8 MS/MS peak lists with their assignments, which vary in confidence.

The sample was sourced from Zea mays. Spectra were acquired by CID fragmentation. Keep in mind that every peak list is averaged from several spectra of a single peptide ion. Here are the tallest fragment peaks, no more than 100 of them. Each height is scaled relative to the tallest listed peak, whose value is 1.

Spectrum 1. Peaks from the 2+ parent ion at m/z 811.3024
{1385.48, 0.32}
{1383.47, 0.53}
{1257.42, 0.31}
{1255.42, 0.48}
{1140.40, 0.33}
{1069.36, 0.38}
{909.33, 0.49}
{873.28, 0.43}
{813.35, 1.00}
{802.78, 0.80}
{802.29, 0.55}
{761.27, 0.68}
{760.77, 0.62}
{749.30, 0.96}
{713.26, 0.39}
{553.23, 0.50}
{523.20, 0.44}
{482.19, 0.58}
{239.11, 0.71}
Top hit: THQDAC(cam)C(cam)PEGMC(cam)R (99%)
Modifications: carbamidomethylation on C6, carbamidomethylation on C7 and carbamidomethylation on C12
Cleavages seen: 8 of 12
Assignments: 239.11 [b2] | 482.19 [b4] | 523.20 [y4] | 553.23 [b5] | 713.26 [b6] | 749.30 [y6] | 760.77 [y12++] | 761.27 [y12++ isotope] | 802.29 [prec-H2O++] | 802.78 [prec-NH3++] | 873.28 [b7] | 909.33 [y7] | 1069.36 [y8] | 1140.40 [y9] | 1255.42 [y10] | 1383.47 [y11]

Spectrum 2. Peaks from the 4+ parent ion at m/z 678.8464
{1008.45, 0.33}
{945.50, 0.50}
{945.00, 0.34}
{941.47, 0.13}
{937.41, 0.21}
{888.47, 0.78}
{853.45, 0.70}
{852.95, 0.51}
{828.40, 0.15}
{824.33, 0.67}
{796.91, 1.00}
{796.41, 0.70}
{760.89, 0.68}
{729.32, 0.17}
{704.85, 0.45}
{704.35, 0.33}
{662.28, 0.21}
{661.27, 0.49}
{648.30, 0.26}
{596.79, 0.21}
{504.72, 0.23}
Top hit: TC(cam)NVWYIAIALLESHIVHMNEAK (90%)
Modifications: carbamidomethylation on C2
Cleavages seen: 9 of 22
Assignments: 661.27 [b5] | 704.35 [y12++] | 704.85 [y12++ isotope] | 729.32 [y6] | 760.89 [y13++] | 796.41 [y14++] | 796.91 [y14++ isotope] | 824.33 [b6] | 852.95 [y15++] | 853.45 [y15++ isotope] | 888.47 [y16++] | 937.41 [b7] | 941.47 [y8] | 945.00 [y17++] | 945.50 [y17++ isotope] | 1008.45 [b8]

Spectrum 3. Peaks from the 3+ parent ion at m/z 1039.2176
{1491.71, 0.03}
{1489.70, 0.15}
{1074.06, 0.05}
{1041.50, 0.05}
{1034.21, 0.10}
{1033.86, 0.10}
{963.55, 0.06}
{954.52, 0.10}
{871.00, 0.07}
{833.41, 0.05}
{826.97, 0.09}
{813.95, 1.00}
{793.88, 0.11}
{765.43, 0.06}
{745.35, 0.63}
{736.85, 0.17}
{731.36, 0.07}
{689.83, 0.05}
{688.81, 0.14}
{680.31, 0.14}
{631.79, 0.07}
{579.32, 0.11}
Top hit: RDSTTASASLANSNLPPPTASLGTLISLFGR (60%)
Assignments: 579.32 [y5] | 631.79 [b13++] | 688.81 [b14++] | 736.85 [b15-NH3++] | 745.35 [b15++] | 765.43 [y15++] | 793.88 [b16++] | 813.95 [y16++] | 833.41 [b17-H2O++] | 963.55 [y9] | 1489.70 [b15]

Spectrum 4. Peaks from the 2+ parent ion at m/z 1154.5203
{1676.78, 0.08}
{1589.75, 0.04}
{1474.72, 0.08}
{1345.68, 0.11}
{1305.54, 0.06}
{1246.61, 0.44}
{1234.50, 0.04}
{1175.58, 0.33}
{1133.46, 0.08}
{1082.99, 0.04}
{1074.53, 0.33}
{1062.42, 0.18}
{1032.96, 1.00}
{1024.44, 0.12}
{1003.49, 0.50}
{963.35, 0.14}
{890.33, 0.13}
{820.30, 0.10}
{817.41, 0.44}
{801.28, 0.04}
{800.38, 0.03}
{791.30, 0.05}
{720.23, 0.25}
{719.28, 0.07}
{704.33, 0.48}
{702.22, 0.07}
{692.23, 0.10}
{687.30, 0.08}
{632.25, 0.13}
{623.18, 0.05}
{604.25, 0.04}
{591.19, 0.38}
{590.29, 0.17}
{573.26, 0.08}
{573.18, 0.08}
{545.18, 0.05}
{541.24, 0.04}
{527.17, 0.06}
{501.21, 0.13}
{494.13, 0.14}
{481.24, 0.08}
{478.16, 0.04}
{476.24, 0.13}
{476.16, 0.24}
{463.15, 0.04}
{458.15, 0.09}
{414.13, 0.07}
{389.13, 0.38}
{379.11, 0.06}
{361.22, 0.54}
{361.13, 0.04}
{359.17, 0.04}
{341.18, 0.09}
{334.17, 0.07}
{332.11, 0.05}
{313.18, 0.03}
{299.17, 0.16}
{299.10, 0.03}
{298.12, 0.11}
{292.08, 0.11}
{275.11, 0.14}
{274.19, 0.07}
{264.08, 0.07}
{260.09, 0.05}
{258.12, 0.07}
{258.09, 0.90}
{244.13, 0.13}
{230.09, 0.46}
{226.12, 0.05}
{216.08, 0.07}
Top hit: SGVPC(cam)MSDEVATAWLNNN(deam)SVR (99%)
Modifications: carbamidomethylation on C5 and deamidation on N18
Cleavages seen: 17 of 20
Assignments: 226.12 [b3-H2O] | 230.09 [internal PC(cam)-CO] | 244.13 [b3] | 258.09 [internal PC(cam)] | 258.12 [internal AW] | 264.08 [internal C(cam)M-CO] | 274.19 [y2] | 292.08 [internal C(cam)M] | 313.18 [a4] | 332.11 [internal SDE] | 341.18 [b4] | 359.17 [internal TAW] | 361.22 [y3] | 379.11 [internal C(cam)MS] | 389.13 [internal PC(cam)M] | 463.15 [internal MSDE] | 476.16 [internal PC(cam)MS] | 476.24 [y4] | 494.13 [internal C(cam)MSD] | 501.21 [b5] | 573.26 [y5-NH3] | 590.29 [y5] | 591.19 [internal PC(cam)MSD] | 604.25 [a6] | 632.25 [b6] | 687.30 [y6-NH3] | 704.33 [y6] | 719.28 [b7] | 720.23 [internal PC(cam)MSDE] | 800.38 [y7-NH3] | 817.41 [y7] | 963.35 [b9] | 1003.49 [y8] | 1024.44 [y18-NH3++] | 1032.96 [y18++] | 1062.42 [b10] | 1074.53 [y9] | 1133.46 [b11] | 1175.58 [y10] | 1234.50 [b12] | 1246.61 [y11] | 1305.54 [b13] | 1345.68 [y12] | 1474.72 [y13] | 1589.75 [y14] | 1676.78 [y15]

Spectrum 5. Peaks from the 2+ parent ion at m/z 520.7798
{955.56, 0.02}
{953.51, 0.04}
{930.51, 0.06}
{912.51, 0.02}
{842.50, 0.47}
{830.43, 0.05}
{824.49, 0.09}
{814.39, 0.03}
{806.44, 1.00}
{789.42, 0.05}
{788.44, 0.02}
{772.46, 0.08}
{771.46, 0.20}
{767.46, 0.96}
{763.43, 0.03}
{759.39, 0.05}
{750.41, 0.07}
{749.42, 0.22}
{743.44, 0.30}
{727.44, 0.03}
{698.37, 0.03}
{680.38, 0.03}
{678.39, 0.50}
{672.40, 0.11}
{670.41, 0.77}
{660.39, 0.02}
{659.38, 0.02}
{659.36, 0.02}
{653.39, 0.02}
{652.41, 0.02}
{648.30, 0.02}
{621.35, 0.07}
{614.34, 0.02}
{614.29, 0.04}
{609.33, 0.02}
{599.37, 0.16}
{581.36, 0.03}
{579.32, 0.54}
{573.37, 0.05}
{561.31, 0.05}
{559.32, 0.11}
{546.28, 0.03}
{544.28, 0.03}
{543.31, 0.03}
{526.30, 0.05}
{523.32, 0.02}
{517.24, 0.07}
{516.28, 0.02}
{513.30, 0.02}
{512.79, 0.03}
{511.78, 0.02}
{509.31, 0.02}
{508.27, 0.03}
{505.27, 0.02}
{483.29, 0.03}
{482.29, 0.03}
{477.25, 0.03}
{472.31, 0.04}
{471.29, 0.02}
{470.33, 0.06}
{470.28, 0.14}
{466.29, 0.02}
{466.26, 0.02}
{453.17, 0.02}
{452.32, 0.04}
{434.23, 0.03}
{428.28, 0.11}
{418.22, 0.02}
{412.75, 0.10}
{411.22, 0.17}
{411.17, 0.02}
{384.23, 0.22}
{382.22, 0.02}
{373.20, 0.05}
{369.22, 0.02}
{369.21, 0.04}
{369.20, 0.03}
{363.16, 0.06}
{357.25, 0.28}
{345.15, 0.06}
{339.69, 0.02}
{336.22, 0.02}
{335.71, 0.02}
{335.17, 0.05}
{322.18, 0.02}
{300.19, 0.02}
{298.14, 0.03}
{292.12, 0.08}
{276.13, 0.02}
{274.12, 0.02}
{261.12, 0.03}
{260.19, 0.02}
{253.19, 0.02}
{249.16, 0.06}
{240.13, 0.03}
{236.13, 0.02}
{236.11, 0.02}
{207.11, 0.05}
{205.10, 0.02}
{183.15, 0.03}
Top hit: SFGAVGTVFR (99%)
Modifications: none
Cleavages seen: 6 of 9
Assignments: 207.11 [a2] | 274.12 [b3-H2O] | 276.13 [internal FGA] | 292.12 [b3] | 322.18 [y2] | 335.17 [a4] | 339.69 [y6++] | 345.15 [b4-H2O] | 363.16 [b4] | 477.25 [y9++] | 505.27 [y4-NH3] | 511.78 [prec-H2O++] | 561.31 [y5-H2O] | 579.32 [y5] | 660.39 [y6-H2O] | 678.39 [y6] | 749.42 [y7] | 788.44 [y8-H2O] | 789.42 [y8-NH3] | 806.44 [y8] | 953.51 [y9]

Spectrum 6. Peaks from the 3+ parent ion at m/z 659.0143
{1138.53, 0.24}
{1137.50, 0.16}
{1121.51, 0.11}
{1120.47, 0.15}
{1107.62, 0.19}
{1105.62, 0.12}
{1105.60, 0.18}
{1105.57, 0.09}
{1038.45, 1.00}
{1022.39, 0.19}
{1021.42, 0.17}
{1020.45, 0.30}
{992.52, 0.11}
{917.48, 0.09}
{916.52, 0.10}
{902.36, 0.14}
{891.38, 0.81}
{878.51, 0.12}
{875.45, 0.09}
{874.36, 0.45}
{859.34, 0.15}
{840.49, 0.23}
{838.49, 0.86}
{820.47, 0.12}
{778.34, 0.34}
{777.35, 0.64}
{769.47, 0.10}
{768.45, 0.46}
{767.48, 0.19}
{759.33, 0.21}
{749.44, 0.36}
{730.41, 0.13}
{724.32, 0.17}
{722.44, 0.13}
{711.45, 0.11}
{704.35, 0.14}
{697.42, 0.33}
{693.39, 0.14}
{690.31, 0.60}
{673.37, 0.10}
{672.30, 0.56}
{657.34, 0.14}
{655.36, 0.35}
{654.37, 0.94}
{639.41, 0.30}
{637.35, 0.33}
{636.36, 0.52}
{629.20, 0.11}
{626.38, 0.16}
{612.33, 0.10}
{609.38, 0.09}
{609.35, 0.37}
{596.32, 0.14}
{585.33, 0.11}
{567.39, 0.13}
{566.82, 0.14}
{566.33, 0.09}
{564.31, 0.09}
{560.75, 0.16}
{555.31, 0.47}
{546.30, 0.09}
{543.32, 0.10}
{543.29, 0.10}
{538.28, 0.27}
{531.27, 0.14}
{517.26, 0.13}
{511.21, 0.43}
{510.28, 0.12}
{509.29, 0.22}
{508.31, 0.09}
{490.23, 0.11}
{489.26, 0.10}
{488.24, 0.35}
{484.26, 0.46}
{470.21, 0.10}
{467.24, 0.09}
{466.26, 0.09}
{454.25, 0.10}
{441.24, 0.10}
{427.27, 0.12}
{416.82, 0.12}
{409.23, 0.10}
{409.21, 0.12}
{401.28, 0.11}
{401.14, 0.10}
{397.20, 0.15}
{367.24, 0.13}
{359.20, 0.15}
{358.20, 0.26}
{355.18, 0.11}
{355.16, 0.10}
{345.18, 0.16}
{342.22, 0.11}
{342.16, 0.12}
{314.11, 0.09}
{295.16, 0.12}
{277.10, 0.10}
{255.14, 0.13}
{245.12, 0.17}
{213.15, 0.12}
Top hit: QLELAVLAVFNSW(ox)ESPR (99%)
Modifications: oxidation on W13
Cleavages seen: 10 of 16
Assignments: 213.15 [internal VL] | 255.14 [y2-NH3] | 359.20 [y3] | 466.26 [b4-H2O] | 467.24 [b4-NH3] | 484.26 [b4] | 488.24 [y4] | 511.21 [y8-NH3++] | 538.28 [b5-NH3] | 555.31 [b5] | 560.75 [y9-NH3++] | 626.38 [a6] | 636.36 [b6-H2O] | 637.35 [b6-NH3] | 654.37 [b6] | 655.36 [b6 isotope] | 672.30 [y5-H2O] | 690.31 [y5] | 749.44 [b7-H2O] | 759.33 [y6-H2O] | 777.35 [y6] | 778.34 [y6 isotope] | 820.47 [b8-H2O] | 838.49 [b8] | 874.36 [y7-NH3] | 891.38 [y7] | 1020.45 [y8-H2O] | 1021.42 [y8-NH3] | 1038.45 [y8] | 1120.47 [y9-NH3] | 1137.50 [y9]

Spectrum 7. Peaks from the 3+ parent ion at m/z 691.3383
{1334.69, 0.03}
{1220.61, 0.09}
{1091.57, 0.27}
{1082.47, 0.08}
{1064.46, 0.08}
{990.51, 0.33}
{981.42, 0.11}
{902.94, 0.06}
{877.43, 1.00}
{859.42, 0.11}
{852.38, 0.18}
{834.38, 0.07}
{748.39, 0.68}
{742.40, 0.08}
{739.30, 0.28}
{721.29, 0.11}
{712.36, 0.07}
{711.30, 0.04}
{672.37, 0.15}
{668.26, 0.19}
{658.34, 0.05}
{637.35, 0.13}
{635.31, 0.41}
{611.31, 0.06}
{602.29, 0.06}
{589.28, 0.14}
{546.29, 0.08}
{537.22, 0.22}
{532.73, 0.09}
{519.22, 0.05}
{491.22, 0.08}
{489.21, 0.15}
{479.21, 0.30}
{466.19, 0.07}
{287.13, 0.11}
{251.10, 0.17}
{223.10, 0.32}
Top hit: SYSQAMALETLEIRPDTF (99%)
Modifications: none
Cleavages seen: 12 of 17
Assignments: 223.10 [a2] | 251.10 [b2] | 287.13 [internal SQA] | 466.19 [b4] | 479.21 [y4] | 519.22 [b5-H2O] | 537.22 [b5] | 546.29 [y9++] | 602.29 [y10-NH3++] | 635.31 [y5] | 658.34 [y11-H2O++] | 668.26 [b6] | 711.30 [a7] | 721.29 [b7-H2O] | 739.30 [b7] | 748.39 [y6] | 834.38 [b8-H2O] | 852.38 [b8] | 859.42 [y7-H2O] | 877.43 [y7] | 902.94 [y16-NH3++] | 981.42 [b9] | 990.51 [y8] | 1064.46 [b10-H2O] | 1082.47 [b10] | 1091.57 [y9] | 1220.61 [y10]

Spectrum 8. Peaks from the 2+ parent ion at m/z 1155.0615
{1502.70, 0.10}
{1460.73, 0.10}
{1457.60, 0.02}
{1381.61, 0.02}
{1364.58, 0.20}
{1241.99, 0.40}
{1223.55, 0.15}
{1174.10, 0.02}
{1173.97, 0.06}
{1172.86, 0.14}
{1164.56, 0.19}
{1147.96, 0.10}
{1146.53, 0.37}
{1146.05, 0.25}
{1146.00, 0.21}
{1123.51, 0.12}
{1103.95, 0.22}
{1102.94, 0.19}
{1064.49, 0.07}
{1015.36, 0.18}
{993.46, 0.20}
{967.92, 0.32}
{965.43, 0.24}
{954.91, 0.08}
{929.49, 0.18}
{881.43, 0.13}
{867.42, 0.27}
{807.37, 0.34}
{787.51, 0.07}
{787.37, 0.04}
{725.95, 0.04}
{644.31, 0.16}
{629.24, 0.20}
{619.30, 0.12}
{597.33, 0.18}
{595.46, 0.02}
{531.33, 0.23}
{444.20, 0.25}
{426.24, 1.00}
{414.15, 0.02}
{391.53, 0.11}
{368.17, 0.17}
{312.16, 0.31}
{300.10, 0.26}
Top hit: TNIDSLYGQGSSGTGFGAGLPPGR (90%)
Modifications: none
Cleavages seen: 6 of 23
Assignments: 312.16 [b3-NH3] | 426.24 [y4] | 444.20 [b4] | 644.31 [b6] | 807.37 [b7] | 881.43 [y19-NH3++] | 1146.05 [prec-H2O++] | 1146.53 [prec-NH3++] | 1223.55 [b12] | 1364.58 [b14-NH3] | 1381.61 [b14] | 1502.70 [y17]